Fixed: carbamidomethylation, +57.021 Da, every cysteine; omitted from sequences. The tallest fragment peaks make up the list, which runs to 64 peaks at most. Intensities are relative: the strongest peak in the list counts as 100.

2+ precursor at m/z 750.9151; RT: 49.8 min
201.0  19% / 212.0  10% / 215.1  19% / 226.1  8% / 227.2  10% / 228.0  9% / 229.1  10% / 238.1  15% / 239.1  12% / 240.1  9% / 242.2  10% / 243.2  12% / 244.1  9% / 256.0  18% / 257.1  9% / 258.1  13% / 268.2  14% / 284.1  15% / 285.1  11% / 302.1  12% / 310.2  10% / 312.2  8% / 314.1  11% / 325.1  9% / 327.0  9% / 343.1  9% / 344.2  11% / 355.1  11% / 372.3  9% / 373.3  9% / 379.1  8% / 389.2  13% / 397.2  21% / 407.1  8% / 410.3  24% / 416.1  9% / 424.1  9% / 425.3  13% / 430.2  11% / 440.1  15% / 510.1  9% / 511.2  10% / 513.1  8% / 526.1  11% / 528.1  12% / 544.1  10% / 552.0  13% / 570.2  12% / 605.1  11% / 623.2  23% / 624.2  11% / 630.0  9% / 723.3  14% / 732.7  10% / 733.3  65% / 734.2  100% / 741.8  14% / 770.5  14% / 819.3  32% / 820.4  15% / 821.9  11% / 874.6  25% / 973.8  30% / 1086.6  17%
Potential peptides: {"SLQECILLQLQR": "strong, 90%"}
Mass error: +1.8 ppm; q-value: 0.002; Taxon: Bacillus subtilis
Ions assigned: b2 at 201.0, b3-NH3 at 312.2, y3 at 416.1, a4 at 430.2, b4-H2O at 440.1, y4 at 544.1, parent-H2O++ at 741.8, y6 at 770.5

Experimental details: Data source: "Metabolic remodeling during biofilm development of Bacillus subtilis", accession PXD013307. Taxon: Bacillus subtilis subsp. subtilis NCIB 3610 = ATCC 6051 = DSM 10. Conditions of this sample: strain: NCIB 3610; material: pellicle biofilm cells; time: 28 h. Cleaved with trypsin. Peptide fragmentation: HCD. Low-resolution MS/MS; allow 0.5 m/z on fragment masses.